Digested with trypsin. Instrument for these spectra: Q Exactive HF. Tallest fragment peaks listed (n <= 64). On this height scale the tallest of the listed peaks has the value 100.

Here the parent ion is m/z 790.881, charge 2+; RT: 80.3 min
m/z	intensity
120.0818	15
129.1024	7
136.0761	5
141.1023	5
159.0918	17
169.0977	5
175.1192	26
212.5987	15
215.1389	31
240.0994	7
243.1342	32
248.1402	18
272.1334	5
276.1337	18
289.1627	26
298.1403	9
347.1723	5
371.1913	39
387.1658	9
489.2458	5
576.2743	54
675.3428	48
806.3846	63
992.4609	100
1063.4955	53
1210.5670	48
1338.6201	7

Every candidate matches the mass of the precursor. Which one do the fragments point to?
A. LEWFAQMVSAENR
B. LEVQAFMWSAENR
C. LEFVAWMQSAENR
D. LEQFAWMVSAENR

LEQFAWMVSAENR (D). Count of matched b and y ions: 8 for A, 6 for B, 6 for C and 12 for D.

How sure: 99%
Marked peaks: imm. F at 120.0818 | imm. W at 159.0918 | y1 at 175.1192 | a2 at 215.1389 | b2 at 243.1342 | int. QF-CO at 248.1402 | y2-NH3 at 272.1334 | int. QF at 276.1337 | y2 at 289.1627 | int. QFA at 347.1723 | b3 at 371.1913 | y4 at 489.2458 | y5 at 576.2743 | y6 at 675.3428 | y7 at 806.3846 | y8 at 992.4609 | y9 at 1063.4955 | y10 at 1210.5670 | y11 at 1338.6201